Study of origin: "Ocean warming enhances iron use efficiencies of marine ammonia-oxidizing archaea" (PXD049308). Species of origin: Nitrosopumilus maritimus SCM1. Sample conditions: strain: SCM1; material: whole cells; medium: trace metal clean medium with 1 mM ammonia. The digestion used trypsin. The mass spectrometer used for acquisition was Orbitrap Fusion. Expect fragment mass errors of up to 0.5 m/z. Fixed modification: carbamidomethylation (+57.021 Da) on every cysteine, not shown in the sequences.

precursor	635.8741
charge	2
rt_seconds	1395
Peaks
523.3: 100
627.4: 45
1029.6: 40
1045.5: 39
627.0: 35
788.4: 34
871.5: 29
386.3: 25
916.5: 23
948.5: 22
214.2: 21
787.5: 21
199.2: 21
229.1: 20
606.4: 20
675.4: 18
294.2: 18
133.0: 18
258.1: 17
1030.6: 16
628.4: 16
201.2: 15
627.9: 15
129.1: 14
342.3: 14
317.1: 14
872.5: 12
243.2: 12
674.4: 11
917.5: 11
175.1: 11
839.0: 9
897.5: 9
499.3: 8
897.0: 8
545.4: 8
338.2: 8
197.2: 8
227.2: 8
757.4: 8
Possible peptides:
1. QILELEEIKR | secure, 99%
PTMs: none; Bonds covered: 6 of 9; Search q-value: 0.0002; Source protein: ATP phosphoribosyltransferase (Nmar_1559, A9A5X7); Position in protein: 312-321; Organism: Nitrosopumilus maritimus; Observed mass: 1269.734 Da
Labelled peaks:
175.1: y1+
214.2: a2+
338.2: b3-NH3+
545.4: y4+
627.0: precursor-H2O++
674.4: y5+
787.5: y6+
916.5: y7+
917.5: y7+ isotope
1029.6: y8+
1030.6: y8+ isotope